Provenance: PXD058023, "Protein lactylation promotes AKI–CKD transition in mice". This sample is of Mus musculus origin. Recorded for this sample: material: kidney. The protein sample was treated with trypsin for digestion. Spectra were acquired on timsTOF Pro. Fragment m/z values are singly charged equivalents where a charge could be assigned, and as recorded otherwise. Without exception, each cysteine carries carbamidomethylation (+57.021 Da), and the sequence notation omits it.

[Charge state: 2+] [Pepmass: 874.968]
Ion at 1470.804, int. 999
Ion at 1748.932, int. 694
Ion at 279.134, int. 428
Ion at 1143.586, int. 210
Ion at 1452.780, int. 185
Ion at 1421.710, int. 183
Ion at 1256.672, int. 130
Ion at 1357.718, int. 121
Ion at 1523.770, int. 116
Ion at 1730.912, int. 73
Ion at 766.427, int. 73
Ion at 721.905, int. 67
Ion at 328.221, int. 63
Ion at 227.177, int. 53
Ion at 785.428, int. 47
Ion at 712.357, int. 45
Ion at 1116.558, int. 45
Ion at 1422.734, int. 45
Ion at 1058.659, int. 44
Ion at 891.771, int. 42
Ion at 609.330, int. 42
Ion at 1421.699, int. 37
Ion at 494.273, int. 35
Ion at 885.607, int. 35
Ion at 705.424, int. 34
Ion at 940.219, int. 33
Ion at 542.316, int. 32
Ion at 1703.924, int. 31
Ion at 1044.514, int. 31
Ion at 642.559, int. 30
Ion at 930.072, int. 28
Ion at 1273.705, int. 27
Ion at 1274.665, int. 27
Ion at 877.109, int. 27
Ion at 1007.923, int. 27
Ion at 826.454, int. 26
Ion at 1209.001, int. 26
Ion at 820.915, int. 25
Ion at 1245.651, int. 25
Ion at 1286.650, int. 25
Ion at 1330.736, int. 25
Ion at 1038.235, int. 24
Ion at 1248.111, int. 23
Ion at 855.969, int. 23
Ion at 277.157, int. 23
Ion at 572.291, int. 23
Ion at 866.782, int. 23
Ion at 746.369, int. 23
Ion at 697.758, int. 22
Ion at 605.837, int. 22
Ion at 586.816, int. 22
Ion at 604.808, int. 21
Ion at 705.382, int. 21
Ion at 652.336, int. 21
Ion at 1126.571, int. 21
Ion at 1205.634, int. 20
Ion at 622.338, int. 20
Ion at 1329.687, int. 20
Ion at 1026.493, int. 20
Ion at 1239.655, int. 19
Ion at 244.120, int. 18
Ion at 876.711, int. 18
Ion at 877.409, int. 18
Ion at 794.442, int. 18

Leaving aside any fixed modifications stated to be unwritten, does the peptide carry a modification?
Reportable modification: yes; hydroxyisobutyrylation on K12.

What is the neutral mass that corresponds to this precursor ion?
From (m/z − 1.00728) × 2 we get 1747.921 Da.

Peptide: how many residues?
14 residues.

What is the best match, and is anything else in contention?
  LLTPGFHYDVLK[+86.0368]PY	very likely, 90%

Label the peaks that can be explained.
m/z 1470.804: b12
m/z 1748.932: precursor
m/z 279.134: y2
m/z 1143.586: b10
m/z 1452.780: b12-H2O
m/z 1421.710: y11
m/z 1256.672: b11
m/z 766.427: b7
m/z 328.221: b3
m/z 227.177: b2
m/z 705.424: y5
m/z 542.316: internal-DVLK[+86.0368]
m/z 1044.514: b9
m/z 572.291: b10^2
m/z 1026.493: b9-H2O